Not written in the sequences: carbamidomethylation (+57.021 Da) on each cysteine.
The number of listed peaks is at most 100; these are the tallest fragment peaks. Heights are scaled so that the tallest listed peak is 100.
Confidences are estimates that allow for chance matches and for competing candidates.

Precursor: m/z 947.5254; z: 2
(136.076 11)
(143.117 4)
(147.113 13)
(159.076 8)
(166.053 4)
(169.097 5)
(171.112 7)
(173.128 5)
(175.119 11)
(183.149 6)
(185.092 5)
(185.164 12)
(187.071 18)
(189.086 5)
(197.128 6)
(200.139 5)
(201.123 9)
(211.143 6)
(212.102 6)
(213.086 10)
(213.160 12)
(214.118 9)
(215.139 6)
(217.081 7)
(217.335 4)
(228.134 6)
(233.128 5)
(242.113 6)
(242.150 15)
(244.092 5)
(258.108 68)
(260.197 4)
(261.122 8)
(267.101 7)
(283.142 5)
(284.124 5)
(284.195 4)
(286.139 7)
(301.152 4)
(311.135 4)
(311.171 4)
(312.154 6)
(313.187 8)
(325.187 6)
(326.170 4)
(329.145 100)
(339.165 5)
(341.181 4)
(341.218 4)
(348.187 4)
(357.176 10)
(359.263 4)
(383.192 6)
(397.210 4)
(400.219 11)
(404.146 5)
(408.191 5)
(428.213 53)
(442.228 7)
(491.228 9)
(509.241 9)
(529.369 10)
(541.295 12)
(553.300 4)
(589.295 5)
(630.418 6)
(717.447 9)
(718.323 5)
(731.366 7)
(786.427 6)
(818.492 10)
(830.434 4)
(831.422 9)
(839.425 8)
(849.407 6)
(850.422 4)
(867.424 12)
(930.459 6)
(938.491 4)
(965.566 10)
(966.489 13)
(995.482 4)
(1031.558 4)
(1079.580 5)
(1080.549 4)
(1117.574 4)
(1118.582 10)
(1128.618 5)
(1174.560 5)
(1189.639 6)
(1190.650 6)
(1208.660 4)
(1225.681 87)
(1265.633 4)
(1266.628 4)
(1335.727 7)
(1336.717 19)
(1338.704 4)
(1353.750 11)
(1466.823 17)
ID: DAAAVLQPYFTSTGLVIK
Estimated confidence: 0.90
Formula: C88H140N20O26 | Calculated mass: 1893.0248 Da | Intensity explained: 63% | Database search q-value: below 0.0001 | Taxon: Danio rerio
Peak labels:
- y1, 147.11
- y2, 260.20
- y3, 359.26
- y5, 529.37
- y6, 630.42
- y7, 717.45
- y8, 818.49
- y9, 965.57
- y10, 1128.62
- y11, 1225.68
- y12, 1353.75
- y13, 1466.82
- b2, 187.07
- b3, 258.11
- b4, 329.15
- b5, 428.21
- b6, 541.30
- y11-NH3, 1208.66
- y12-H2O, 1335.73
- y12-NH3, 1336.72
- b4-H2O, 311.14
- a2, 159.08
- a4, 301.15
- a5, 400.22
- int(AV-CO), 143.12
- int(AV), 171.11
- int(VL-CO), 185.16
- int(TS), 189.09
- int(VL), 213.16
- int(AAA), 214.12
- int(PY-CO), 233.13
- int(LQ), 242.15
- int(PY), 261.12
- int(AVL), 284.20
- int(AAAV), 313.19
- int(VLQ), 341.22
- int(PYF), 408.19
- int(PYFT), 509.24
- immonium Y, 136.08

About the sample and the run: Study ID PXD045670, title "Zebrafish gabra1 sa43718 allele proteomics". Derived from Danio rerio. Sample details: material: whole brain homogenate. Protease used: trypsin. These spectra were measured on Q Exactive.